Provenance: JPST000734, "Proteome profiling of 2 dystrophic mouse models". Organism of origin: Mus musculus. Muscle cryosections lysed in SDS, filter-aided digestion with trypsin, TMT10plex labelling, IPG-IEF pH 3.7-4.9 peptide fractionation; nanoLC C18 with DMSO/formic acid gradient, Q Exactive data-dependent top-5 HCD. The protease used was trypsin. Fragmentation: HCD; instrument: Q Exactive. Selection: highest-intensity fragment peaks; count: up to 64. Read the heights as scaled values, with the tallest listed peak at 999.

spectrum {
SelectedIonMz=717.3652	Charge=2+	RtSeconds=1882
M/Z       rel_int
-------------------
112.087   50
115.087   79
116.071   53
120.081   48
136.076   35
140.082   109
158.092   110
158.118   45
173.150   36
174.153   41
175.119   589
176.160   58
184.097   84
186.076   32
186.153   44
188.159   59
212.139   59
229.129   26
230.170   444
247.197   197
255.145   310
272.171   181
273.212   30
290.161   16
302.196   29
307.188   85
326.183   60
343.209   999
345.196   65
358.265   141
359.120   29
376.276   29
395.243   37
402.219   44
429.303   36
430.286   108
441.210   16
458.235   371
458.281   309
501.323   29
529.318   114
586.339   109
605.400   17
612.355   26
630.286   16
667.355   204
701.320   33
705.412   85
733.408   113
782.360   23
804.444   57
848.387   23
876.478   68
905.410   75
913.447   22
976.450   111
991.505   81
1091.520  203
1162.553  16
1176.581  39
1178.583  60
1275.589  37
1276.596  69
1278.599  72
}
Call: (tmt)-K(succ)AGFAGDDAPR
Certainty: 90%
Modifications: a TMT 6/10/11-plex tag on the N-terminus and succinylation on K1; Precursor mass error: +0.6 ppm; Explained intensity: 68%; Neutral mass: 1432.716 Da; Cleavage: one end was not made by the enzyme; Order not shown by the fragments: G6-D7
Interpreted peaks: 175.119: y1 +R, 272.171: y2 +P, 343.209: y3 +A, 458.235: y4 +D, 630.286: y6 +GD, 701.320: y7 +A, 848.387: y8 +F, 905.410: y9 +G, 976.450: y10 +A, 458.281: b1 +(tmt)-K(succ), 529.318: b2 +A, 586.339: b3 +G, 733.408: b4 +F, 804.444: b5 +A, 1091.520: b8 +GDD, 1162.553: b9 +A, 158.092: y1-NH3, 255.145: y2-NH3, 326.183: y3-NH3, 441.210: y4-NH3, 430.286: a1, 501.323: a2, 705.412: a4, 359.120: AGDD internal, 112.087: Imm-R-NH3, 120.081: Imm-F, 230.170: tag ion